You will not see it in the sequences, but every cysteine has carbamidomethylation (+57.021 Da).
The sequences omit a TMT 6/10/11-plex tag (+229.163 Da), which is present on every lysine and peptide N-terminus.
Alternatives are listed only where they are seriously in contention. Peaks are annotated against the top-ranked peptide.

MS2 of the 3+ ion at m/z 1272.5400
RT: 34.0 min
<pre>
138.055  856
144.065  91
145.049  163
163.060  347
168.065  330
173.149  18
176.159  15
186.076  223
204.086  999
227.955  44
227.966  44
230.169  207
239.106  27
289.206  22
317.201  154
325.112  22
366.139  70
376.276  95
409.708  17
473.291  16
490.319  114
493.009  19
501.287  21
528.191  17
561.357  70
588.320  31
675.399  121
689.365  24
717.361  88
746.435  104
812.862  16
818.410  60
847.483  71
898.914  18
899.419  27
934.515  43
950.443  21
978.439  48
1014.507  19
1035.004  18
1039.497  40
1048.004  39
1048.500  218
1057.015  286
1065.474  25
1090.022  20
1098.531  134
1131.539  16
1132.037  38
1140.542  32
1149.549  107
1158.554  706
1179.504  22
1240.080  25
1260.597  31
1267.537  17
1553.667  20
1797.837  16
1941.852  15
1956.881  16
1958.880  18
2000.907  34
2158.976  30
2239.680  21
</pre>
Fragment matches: y1 +K (376.276), y2 +N (490.319), y3 +A (561.357), y4 +N (675.399), y5 +A (746.435), y6 +T (847.483), y7 +S (934.515), y15++ (898.914), b1 +S (317.201), b3 +PS (501.287), b4 +S (588.320), b5 +E (717.361), b6 +T (818.410), b7 +C (978.439), b8 +S (1065.474), b9 +N (1179.504), a1 (289.206), a3 (473.291), a5 (689.365), a7 (950.443), HexNAc fragment (138.055), HexNAc fragment (144.065), HexNAc-2H2O (168.065), HexNAc-H2O (186.076), HexNAc (204.086), HexHexNAc (366.139), Hex2HexNAc (528.191), Y0++ (1057.015), Y1++ (1158.554), cleaved tag (230.169), y15++ isotope (899.419)
What it could be:
1. SPSSETCSN[Glycan:HexNAc2Hex8]STANANK [probable]
Modified residues: an N-glycan of composition HexNAc2Hex8 on N9; Calculated mass: 3814.5972 Da; Explained intensity: 75%; Bond coverage: 14 of 15; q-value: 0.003; Protein: LP01634p (Dmel\CG9568, Q9VLF4); Protein's organism: Drosophila melanogaster

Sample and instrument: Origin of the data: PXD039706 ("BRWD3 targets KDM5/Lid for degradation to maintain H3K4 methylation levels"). organism=Drosophila melanogaster. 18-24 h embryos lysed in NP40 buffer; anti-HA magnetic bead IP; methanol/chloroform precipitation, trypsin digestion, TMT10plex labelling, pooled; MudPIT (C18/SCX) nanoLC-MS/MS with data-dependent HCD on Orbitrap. Sample conditions: material: embryos; time: 18-24 h after egg laying; extract: anti-HA immunoprecipitation; mixed conditions: BRWD3-HA IP and Oregon-R control IP, 3 replicates each. Protease for the digest: trypsin. Fragmentation was carried out by HCD, with Orbitrap Fusion as the instrument.